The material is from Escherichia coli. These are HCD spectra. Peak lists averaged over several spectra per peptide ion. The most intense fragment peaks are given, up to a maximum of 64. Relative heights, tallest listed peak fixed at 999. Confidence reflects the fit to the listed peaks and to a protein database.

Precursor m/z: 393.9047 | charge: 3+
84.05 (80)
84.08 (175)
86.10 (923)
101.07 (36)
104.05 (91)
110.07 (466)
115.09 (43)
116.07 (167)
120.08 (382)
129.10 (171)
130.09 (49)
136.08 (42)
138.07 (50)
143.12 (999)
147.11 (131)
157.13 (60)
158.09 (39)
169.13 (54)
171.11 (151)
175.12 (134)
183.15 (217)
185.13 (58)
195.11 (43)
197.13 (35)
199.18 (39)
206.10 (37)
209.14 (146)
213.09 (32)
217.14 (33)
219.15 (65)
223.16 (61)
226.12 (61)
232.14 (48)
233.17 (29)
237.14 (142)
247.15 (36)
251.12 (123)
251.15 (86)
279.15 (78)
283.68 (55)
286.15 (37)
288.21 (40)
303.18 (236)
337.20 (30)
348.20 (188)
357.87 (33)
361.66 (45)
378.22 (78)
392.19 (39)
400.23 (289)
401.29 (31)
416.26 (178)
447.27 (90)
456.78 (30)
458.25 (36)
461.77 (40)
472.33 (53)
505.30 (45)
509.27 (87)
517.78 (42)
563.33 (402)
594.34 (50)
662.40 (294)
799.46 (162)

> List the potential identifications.
GIPIHVFIAGR (confidence 99%)

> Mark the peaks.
{"immonium L/I": 86.10, "immonium H": 110.07, "immonium F": 120.08, "a2": 143.12, "internal-IA-CO": 157.13, "y1-NH3": 158.09, "b2": 171.11, "y1": 175.12, "internal-IA": 185.13, "internal-HV-CO": 209.14, "internal-VF-CO": 219.15, "internal-IH-CO": 223.16, "y2": 232.14, "internal-HV": 237.14, "internal-VF": 247.15, "internal-IH": 251.15, "y3-NH3": 286.15, "y3": 303.18, "y9(3+)": 337.20, "internal-PIH": 348.20, "y7(2+)": 400.23, "y4": 416.26, "internal-PIHV": 447.27, "y8(2+)": 456.78, "y9(2+)": 505.30, "y5": 563.33, "internal-PIHVF": 594.34, "y6": 662.40, "y7": 799.46}